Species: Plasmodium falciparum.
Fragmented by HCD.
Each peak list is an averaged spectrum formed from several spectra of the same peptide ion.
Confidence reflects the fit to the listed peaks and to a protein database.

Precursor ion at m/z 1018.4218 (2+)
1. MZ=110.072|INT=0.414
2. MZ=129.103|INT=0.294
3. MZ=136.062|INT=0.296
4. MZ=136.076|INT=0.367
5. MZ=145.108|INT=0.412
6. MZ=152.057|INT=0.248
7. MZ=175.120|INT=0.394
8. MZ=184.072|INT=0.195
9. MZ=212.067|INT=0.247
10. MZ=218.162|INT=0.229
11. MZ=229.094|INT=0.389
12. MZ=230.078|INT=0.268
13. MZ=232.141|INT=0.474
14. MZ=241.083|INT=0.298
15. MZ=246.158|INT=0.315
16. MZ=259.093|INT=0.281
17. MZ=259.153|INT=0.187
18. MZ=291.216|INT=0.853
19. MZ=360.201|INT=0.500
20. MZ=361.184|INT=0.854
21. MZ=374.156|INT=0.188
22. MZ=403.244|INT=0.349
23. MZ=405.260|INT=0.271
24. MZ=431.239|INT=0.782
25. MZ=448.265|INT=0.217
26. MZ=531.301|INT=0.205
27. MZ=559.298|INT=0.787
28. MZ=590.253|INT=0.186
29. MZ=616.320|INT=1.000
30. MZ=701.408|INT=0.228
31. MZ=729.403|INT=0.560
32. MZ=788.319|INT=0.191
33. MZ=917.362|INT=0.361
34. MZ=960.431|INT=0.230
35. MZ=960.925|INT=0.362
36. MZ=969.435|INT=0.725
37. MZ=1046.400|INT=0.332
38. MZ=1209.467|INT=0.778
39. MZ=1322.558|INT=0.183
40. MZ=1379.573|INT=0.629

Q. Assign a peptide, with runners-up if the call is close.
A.
  [+144.1021]-TNAQGIYEES[+79.9663]ENDEGR, very strong, 99%

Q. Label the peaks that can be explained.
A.
136.076: Y immonium
145.108: tag ion
175.120: y1
218.162: a1
230.078: int. ND
232.141: y2
241.083: int. EE-H2O
246.158: b1
259.093: int. EE
360.201: b2
361.184: y3
403.244: a3
431.239: b3
531.301: a4
559.298: b4
590.253: y5
616.320: b5
701.408: a6
729.403: b6
788.319: y7-H3PO4
917.362: y8-H3PO4
969.435: precursor-H3PO4^2+
1046.400: y9-H3PO4
1209.467: y10-H3PO4
1322.558: y11-H3PO4
1379.573: y12-H3PO4

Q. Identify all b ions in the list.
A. b1, b2, b3, b4, b5 and b6.

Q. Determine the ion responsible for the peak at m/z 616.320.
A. The ion b5 accounts for m/z 616.320: the first 5 residues (TNAQG), charge 1+.

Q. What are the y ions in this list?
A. y1, y2, y3 and y5.

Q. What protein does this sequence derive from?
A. Eukaryotic translation initiation factor 2-alpha kinase PK4 (PK4, C6KTB8), residues 2386 to 2401.